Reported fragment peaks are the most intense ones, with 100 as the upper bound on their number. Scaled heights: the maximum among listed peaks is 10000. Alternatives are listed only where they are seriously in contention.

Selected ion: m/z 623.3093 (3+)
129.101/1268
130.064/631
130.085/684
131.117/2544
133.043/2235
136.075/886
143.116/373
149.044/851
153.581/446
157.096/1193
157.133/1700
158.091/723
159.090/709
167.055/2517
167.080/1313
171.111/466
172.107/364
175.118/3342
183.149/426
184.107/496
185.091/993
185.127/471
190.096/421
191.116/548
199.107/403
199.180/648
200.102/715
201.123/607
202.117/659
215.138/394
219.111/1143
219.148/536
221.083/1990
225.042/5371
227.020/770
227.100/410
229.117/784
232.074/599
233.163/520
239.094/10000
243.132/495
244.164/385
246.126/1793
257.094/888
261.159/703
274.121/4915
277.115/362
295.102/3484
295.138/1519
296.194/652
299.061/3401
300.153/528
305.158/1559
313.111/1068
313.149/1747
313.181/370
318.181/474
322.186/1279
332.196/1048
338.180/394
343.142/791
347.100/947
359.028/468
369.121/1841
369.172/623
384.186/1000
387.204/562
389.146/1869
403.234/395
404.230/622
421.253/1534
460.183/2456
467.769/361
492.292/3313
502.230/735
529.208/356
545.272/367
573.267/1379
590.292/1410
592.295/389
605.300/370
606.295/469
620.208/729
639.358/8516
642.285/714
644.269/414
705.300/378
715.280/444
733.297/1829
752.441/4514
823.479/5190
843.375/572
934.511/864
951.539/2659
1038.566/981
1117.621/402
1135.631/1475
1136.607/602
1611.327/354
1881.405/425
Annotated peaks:
ion	m/z
y1 +R	175.118
y2 +F	322.186
y3 +V	421.253
y4 +A	492.292
y5 +F	639.358
y6 +I	752.441
y7 +A	823.479
y8 +Q	951.539
y9 +S	1038.566
b2 +LC(+57.02)	274.121
b3 +L	387.204
b4 +D	502.230
b5 +A	573.267
b6 +C(+57.02)	733.297
y1-17	158.091
y2-17	305.158
y3-17	404.230
y8-17	934.511
b6-18	715.280
a2	246.126
a5	545.272
a6	705.300
int. PSQ-18	295.138
int. LDA	300.153
int. PSQ	313.149
int. FAV	318.181
int. AIF	332.196
int. DAC(+57.02)	347.100
int. PSQA	384.186
int. C(+57.02)LD	389.146
int. AIFA	403.234
int. C(+57.02)LDA	460.183
immonium C(cam)	133.043
ID: LC(+57.02)LDAC(+57.02)PSQAIFAVFR - 99%
Modifications: carbamidomethylation on C2 and carbamidomethylation on C6
Theoretical neutral mass: 1866.9121 Da
Precursor error: -3.2 ppm
Bond coverage: 14 of 15
From protein: 4Fe-4S ferredoxin-type domain-containing protein (NITMOv2_1135, A0A0K2G9B8)
Position in protein: 72-87
Taxon: Nitrospira moscoviensis
Order taken from the database: L1-C2

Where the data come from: Material from Nitrospira moscoviensis was analysed. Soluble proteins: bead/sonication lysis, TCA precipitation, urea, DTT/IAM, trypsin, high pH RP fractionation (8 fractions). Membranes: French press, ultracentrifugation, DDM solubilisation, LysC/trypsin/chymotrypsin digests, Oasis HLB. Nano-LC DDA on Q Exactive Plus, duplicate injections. Recorded for this sample: run type: fraction series; strain: M-1; genome: NZ_CP011801.1; material: cells; medium: NOB mineral salts medium with nitrite; setting: membrane bioreactor, steady state; extract: soluble protein fraction, high pH reversed-phase fractionated; fraction: high pH fraction 8. The peptides result from digestion with trypsin.